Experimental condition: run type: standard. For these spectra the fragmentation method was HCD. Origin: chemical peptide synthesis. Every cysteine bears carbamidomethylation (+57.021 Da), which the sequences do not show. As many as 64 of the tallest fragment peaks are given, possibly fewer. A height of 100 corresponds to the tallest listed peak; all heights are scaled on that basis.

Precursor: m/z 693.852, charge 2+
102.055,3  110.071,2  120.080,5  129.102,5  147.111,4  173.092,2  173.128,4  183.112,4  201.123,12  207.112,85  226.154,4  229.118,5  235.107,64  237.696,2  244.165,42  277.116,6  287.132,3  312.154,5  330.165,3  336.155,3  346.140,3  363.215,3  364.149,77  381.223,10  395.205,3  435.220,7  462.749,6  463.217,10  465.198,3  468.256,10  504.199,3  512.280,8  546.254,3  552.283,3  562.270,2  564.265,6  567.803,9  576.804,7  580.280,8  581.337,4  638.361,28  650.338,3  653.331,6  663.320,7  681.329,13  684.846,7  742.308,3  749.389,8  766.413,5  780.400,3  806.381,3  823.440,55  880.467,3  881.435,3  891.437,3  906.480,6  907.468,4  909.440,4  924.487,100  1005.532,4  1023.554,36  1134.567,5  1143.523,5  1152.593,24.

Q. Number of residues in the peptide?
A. 13 amino acid residues.

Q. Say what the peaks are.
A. y1+ at 147.111, y2+ at 244.165, y3+ at 381.223, y4+ at 468.256, y5+ at 581.337, y6+ at 638.361, y7+ at 766.413, y8+ at 823.440, y9+ at 924.487, y9++ at 462.749, y10+ at 1023.554, y10++ at 512.280, y11+ at 1152.593, y11++ at 576.804, y12++ at 650.338, b2+ at 235.107, b3+ at 364.149, b4+ at 463.217, b5+ at 564.265, y1-H2O+ at 129.102, y2-H2O+ at 226.154, y3-H2O+ at 363.215, y7-NH3+ at 749.389, y9-H2O+ at 906.480, y9-NH3+ at 907.468, y10-H2O+ at 1005.532, y11-H2O++ at 567.803, b3-H2O+ at 346.140, b5-H2O+ at 546.254, a2+ at 207.112, a3+ at 336.155, a4+ at 435.220, precursor-H2O++ at 684.846, internal VT-CO at 173.128, internal VT-H2O at 183.112, internal VT at 201.123, internal EV at 229.118, internal FE at 277.116, internal TGQ at 287.132, internal EVT-H2O at 312.154, internal EVT at 330.165, internal GLSH at 395.205, Imm-E at 102.055, Imm-H at 110.071, Imm-F at 120.080

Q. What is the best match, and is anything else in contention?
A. SFEVTGQGLSHPK
Certainty: high

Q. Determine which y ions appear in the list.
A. y1, y2, y3, y4, y5, y6, y7, y8, y9, y10, y11 and y12.

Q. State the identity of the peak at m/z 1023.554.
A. m/z 1023.554 is labelled y10+, which refers to the last 10 residues (VTGQGLSHPK), charge 1+.